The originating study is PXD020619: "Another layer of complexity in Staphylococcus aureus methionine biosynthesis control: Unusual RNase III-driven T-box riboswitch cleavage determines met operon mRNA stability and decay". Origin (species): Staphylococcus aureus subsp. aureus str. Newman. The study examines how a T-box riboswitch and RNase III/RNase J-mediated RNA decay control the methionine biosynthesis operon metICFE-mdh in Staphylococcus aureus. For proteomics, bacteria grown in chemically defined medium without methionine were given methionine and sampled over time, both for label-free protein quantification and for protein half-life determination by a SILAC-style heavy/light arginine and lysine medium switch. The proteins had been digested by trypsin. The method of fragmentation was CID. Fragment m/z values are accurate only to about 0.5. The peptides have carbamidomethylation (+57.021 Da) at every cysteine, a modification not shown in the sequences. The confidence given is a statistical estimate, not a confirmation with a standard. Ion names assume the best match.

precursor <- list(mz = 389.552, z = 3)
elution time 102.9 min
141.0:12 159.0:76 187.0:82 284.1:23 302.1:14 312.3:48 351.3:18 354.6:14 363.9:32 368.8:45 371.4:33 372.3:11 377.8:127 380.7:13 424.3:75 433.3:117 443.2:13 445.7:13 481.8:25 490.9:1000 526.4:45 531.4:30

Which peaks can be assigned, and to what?
y(5)++ 312.3; y(6)++ +I 368.8; y(7)++ +E 433.3; y(8)++ +D 490.9; b(2)+ +DA 187.0; y(7)-H2O++ 424.3; y(8)-H2O++ 481.8; b(3)-H2O+ 284.1; a(2)+ 159.0

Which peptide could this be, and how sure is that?
DADEILHLIK
Estimated probability: 0.99

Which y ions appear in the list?
y5, y6, y7 and y8.